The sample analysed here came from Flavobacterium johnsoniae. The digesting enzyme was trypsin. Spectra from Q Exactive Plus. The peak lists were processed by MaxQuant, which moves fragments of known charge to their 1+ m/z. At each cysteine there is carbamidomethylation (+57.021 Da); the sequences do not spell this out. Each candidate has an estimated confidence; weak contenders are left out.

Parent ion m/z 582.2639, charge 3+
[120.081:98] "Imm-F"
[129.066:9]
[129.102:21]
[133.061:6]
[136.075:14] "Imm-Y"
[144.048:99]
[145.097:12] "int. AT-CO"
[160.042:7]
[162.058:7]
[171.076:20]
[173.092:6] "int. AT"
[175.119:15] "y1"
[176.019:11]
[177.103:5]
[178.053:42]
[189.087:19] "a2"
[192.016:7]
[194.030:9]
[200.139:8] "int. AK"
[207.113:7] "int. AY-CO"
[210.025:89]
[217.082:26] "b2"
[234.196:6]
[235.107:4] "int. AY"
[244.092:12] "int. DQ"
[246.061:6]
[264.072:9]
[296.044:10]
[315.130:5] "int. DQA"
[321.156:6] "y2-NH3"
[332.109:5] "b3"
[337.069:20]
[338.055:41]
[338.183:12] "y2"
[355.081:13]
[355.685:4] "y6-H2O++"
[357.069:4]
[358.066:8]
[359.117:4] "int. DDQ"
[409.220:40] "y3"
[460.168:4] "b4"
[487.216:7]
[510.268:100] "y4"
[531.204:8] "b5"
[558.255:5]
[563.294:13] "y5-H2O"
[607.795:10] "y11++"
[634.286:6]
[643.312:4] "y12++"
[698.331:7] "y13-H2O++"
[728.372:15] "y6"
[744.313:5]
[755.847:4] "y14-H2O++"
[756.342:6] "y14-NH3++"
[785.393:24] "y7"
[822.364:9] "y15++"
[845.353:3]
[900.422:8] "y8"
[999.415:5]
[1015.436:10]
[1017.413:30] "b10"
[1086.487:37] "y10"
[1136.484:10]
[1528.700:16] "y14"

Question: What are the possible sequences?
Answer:
1) TDDQAKADDGFATAYR [99%]

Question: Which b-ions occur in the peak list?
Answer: b2, b3, b4, b5 and b10.

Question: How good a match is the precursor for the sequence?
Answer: Calc. m/z 582.2639, error -0.1 ppm.